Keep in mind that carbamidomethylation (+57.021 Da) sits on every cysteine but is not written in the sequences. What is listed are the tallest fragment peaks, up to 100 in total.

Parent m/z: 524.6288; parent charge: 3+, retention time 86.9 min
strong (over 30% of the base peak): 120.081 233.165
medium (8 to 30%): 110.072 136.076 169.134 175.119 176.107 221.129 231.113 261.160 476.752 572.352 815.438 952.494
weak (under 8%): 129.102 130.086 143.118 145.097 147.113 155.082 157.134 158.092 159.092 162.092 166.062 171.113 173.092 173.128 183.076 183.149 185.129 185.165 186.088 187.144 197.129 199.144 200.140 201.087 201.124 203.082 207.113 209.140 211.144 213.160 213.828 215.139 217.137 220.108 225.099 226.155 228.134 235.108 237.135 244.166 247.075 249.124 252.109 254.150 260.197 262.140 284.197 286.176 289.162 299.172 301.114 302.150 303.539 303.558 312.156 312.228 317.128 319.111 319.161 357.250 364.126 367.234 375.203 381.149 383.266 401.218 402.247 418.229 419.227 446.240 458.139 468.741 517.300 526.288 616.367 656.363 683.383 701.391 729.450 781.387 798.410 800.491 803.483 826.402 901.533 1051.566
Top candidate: FLFIVHNEGILNR
Est. probability: 0.99
Modifications: none | Calculated mass: 1570.8620 Da | Precursor mass error: +1.6 ppm | Share of listed intensity explained: 55% | Bonds covered: 9 of 12 | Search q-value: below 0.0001 | Order taken from the database: F1-L2, F3-I4, G9-I10
Peak annotations:
110.072  imm H
120.081  imm F
143.118  internal GI-CO
158.092  y1-NH3+
171.113  internal GI
175.119  y1+
185.165  internal IV-CO
200.140  internal LN-CO
209.140  internal VH-CO
213.160  internal IV
228.134  internal LN
233.165  a2+
237.135  internal VH
252.109  internal HN
261.160  b2+
284.197  internal GIL
289.162  y2+
301.114  internal NEG
381.149  internal HNE
402.247  y3+
476.752  y8++
526.288  y9++
572.352  y5+
656.363  y11++
683.383  y6-H2O+
701.391  y6+
798.410  y7-NH3+
815.438  y7+
952.494  y8+
1051.566  y9+
Apparently also in the isolation window: FTALVVVGDK [z=2] - y1+ 147.113, b2+ 249.124, y2+ 262.140, y3+ 319.161, y4+ 418.229, y5+ 517.300, y6+ 616.367, y7+ 729.450, y8+ 800.491, y9+ 901.533

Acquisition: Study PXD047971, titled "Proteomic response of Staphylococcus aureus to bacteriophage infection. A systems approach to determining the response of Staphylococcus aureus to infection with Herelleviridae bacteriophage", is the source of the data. Species: Staphylococcus aureus. The study asks how a phage-resistant clinical Staphylococcus aureus strain of sequence type 239 responds to infection with a Herelleviridae phage. Exponential cultures were either infected with phage vB_SauM-515A1 at MOI 10 or left uninfected for 30 min, in three biological replicates, and analysed by proteomics alongside transcriptomics. Experimental condition: strain: SA191REV (sequence type 239); material: cells; medium: LB. Proteins were cut into peptides with trypsin. Instrument: Q Exactive HF.